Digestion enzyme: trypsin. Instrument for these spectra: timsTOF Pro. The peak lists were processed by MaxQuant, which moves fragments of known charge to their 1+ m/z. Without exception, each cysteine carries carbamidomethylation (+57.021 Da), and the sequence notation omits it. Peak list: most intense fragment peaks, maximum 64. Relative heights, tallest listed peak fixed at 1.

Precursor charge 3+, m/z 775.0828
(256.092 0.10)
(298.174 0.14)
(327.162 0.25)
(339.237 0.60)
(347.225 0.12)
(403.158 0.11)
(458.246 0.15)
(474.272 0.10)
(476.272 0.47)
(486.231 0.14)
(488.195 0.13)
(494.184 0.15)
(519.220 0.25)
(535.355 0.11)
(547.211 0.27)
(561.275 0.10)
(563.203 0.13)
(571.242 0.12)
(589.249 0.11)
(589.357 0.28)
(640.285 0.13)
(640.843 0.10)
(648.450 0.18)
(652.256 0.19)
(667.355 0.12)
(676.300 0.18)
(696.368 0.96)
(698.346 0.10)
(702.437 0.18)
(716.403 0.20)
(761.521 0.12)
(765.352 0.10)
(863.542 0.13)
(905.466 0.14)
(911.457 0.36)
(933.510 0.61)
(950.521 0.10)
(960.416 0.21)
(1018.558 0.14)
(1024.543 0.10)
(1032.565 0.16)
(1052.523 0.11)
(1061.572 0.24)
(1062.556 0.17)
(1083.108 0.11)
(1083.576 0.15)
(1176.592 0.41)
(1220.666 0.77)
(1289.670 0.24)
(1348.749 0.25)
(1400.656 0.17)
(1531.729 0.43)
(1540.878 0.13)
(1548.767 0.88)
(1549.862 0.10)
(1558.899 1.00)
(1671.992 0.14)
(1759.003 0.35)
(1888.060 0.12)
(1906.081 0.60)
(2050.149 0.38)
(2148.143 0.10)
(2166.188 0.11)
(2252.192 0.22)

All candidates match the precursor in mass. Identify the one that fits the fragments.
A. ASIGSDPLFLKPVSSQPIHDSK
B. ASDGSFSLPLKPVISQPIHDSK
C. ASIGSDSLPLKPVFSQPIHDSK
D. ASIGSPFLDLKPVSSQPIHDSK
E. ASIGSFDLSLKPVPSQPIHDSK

Best fit: B
The counts of b and y ions that match are 4 for A, 13 for B, 4 for C, 4 for D and 4 for E.

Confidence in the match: 0.99
Peak assignments: 256.092 -> b3-H2O, 298.174 -> internal-SLP, 339.237 -> internal-PLK, 486.231 -> y4, 547.211 -> b6-H2O, 652.256 -> b7, 696.368 -> y6, 911.457 -> y8, 1024.543 -> y9, 1220.666 -> y11, 1348.749 -> y12, 1540.878 -> y14-H2O, 1558.899 -> y14, 1671.992 -> y15, 1759.003 -> y16, 1888.060 -> y17-H2O, 1906.081 -> y17, 2050.149 -> y19, 2148.143 -> y20-NH3, 2252.192 -> y21